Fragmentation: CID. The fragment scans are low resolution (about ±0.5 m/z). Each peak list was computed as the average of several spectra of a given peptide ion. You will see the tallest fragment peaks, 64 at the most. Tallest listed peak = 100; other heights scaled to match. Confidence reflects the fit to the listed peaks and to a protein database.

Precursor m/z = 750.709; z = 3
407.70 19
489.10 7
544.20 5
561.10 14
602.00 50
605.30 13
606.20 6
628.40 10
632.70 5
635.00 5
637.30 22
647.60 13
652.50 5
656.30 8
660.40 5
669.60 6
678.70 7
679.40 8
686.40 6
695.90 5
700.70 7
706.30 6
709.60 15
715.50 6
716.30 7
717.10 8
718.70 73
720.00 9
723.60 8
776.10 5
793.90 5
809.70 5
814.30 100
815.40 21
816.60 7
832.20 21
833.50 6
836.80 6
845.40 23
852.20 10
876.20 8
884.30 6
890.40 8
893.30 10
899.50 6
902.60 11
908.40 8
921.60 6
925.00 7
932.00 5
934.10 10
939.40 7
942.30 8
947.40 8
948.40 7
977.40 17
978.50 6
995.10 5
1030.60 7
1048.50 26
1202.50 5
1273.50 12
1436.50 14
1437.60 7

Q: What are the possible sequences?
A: M[+15.9949]PIITFIDTPGAYPGVGAEER
Estimated confidence: 0.99

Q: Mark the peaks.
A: y_5 (561.10); y_6 (660.40); y_7 (717.10); y_8 (814.30); y_8(2+) (407.70); y_9 (977.40); y_9(2+) (489.10); y_13(2+) (652.50); y_17(2+) (890.40); b_7 (832.20); b_8 (947.40); b_12 (1273.50); b_12(2+) (637.30); b_13 (1436.50); b_13(2+) (718.70); b_16(2+) (845.40); b_12-18(2+) (628.40); b_11(2+) or y_12(2+) (602.00); y_14(2+) or b_13-18(2+) (709.60); y_10 or b_9 (1048.50); y_8+i (815.40); y_9+i (978.50); b_13+i (1437.60)